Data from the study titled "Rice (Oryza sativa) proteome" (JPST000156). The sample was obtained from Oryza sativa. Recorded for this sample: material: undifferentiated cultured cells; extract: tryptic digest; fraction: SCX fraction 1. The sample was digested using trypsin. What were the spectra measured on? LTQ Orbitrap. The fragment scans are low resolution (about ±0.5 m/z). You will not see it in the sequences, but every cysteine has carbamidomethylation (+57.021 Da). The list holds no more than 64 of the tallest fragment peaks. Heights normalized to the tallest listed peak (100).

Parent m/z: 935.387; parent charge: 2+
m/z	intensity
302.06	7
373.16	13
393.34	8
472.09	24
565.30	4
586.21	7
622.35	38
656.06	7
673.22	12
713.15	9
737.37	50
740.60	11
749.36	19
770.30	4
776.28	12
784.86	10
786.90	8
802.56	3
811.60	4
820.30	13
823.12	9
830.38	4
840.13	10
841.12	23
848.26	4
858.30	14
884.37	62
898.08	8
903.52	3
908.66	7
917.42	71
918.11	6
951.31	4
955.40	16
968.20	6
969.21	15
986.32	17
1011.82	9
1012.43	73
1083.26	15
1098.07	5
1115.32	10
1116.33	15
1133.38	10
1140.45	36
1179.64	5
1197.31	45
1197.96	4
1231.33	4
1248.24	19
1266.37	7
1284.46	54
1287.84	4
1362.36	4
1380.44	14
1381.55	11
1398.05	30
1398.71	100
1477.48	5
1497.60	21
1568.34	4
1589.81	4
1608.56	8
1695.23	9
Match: DDAAVNSGGAGAFDGGDMSR, probability 99%
Mods: none; Intensity explained: 76%; Backbone bonds with an ion: 17 of 19; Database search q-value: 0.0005; Residues the ladder does not order: S19-R20
Labelled peaks: 1398.71 [y15+] | 1012.43 [y10+] | 884.37 [y8+] | 1284.46 [y14+] | 737.37 [y7+] | 1197.31 [y13+] | 622.35 [y6+] | 1140.45 [y12+] | 472.09 [b5+] | 1497.60 [y16+] | 1248.24 [b14+] | 749.36 [y16++] | 986.32 [b12+] | 955.40 [y9+] | 1083.26 [y11+] | 1116.33 [b13-NH3+] | 1380.44 [y15-H2O+] | 858.30 [b10+] | 820.30 [y18++] | 373.16 [b4+] | 673.22 [b7+] | 1381.55 [y15-H2O+ isotope] | 840.13 [b10-H2O+] | 784.86 [y17++] | 1133.38 [b13+] | 1115.32 [b13-H2O+] | 713.15 [b8-NH3+] | 393.34 [y3+] | 1608.56 [b18+] | 1266.37 [y14-H2O+] | 302.06 [b3+] | 586.21 [b6+] | 656.06 [b7-NH3+] | 968.20 [b12-H2O+] | 1179.64 [y13-H2O+] | 1477.48 [b17+] | 565.30 [y5+] | 1231.33 [b14-NH3+] | 770.30 [b9-NH3+] | 1362.36 [b16+] | 830.38 [a10+]